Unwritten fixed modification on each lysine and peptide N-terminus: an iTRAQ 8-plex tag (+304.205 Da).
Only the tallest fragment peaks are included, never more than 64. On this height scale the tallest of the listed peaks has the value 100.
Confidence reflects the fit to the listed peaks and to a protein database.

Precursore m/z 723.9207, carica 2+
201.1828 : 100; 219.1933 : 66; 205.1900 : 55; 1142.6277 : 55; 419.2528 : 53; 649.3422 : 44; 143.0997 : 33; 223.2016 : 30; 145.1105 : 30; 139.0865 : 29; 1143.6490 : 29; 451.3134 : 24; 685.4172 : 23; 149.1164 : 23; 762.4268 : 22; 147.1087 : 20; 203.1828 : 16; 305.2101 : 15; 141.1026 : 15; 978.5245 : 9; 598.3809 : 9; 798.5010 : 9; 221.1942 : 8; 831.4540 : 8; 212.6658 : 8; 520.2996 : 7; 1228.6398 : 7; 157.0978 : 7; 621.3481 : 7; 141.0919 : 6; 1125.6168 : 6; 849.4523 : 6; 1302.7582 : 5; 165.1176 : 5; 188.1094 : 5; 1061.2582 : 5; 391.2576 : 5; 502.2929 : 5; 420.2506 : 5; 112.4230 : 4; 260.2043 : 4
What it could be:
  NTEISFK, 99%
Calculated mass: 1445.8340 Da; Mass error: -4.9 ppm; Share of listed intensity explained: 30%; Taxon: Acanthochromis polyacanthus
Annotation: tag ion 305.2101, a_1 391.2576, b_1 419.2528, y_1 451.3134, b_2-H2O 502.2929, b_2 520.2996, y_2 598.3809, a_3 621.3481, b_3 649.3422, y_3 685.4172, b_4 762.4268, y_4 798.5010, b_5-H2O 831.4540, b_5 849.4523, b_6-H2O 978.5245

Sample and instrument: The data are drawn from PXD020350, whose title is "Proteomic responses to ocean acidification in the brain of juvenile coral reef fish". Source species: Acanthochromis polyacanthus. Sample details: material: whole brain; time: juvenile, 5 weeks old; extract: protein, tryptic peptides, SCX fractionated; mixed channels: control and elevated CO2 (short-term, long-term, inter-generational) for sensitive and tolerant parental phenotypes. Digestion was done with trypsin. The spectra were recorded on Q Exactive HF.